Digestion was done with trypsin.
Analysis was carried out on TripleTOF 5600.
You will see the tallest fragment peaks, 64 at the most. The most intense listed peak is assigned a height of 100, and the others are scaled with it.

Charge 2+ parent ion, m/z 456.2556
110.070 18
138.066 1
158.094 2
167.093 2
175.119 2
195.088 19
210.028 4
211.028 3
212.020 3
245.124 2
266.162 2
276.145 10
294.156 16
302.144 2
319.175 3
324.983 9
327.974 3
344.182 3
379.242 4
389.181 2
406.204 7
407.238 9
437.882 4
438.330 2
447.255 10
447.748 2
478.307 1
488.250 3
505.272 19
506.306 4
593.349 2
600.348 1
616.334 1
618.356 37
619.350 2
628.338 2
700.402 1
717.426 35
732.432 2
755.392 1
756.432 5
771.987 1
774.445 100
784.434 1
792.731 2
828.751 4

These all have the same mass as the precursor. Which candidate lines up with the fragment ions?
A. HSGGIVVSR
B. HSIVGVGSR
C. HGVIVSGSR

Answer: C

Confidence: 99%
Annotated peaks: 110.070 -> imm. H, 158.094 -> y1-NH3, 167.093 -> a2, 175.119 -> y1, 195.088 -> b2, 245.124 -> y2-NH3, 266.162 -> a3, 276.145 -> b3-H2O, 294.156 -> b3, 302.144 -> y3-NH3, 319.175 -> y3, 389.181 -> y4-NH3, 406.204 -> y4, 407.238 -> b4, 447.255 -> precursor-H2O++, 447.748 -> precursor-NH3++, 488.250 -> y5-NH3, 505.272 -> y5, 506.306 -> b5, 600.348 -> y6-H2O, 618.356 -> y6, 700.402 -> y7-NH3, 717.426 -> y7, 756.432 -> y8-H2O, 774.445 -> y8